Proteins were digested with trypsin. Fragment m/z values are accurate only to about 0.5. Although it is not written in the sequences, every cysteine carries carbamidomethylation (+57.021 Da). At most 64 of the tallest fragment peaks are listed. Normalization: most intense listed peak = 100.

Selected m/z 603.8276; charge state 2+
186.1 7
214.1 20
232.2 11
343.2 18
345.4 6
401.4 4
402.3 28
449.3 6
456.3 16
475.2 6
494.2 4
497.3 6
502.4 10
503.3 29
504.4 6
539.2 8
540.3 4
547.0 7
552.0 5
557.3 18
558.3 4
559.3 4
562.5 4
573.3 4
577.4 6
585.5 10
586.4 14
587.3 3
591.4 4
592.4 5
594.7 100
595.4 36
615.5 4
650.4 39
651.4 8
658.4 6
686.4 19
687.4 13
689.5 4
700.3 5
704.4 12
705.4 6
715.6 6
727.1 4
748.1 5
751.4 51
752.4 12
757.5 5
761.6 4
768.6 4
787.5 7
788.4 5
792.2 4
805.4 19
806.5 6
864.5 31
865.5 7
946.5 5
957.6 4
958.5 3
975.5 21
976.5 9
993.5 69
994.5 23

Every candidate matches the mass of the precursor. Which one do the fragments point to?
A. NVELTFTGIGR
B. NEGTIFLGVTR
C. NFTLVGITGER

The answer is NVELTFTGIGR, option A.

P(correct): 99%
Labelled peaks:
m/z 186.1: a2
m/z 214.1: b2
m/z 232.2: y2
m/z 343.2: b3
m/z 345.4: y3
m/z 402.3: y4
m/z 456.3: b4
m/z 497.3: y9^2
m/z 503.3: y5
m/z 504.4: y5 isotope
m/z 547.0: y10^2
m/z 557.3: b5
m/z 558.3: b5 isotope
m/z 594.7: prec-H2O^2
m/z 650.4: y6
m/z 651.4: y6 isotope
m/z 686.4: b6-H2O
m/z 704.4: b6
m/z 705.4: b6 isotope
m/z 751.4: y7
m/z 752.4: y7 isotope
m/z 787.5: b7-H2O
m/z 805.4: b7
m/z 806.5: b7 isotope
m/z 864.5: y8
m/z 865.5: y8 isotope
m/z 957.6: b9-H2O
m/z 975.5: b9
m/z 993.5: y9
m/z 994.5: y9 isotope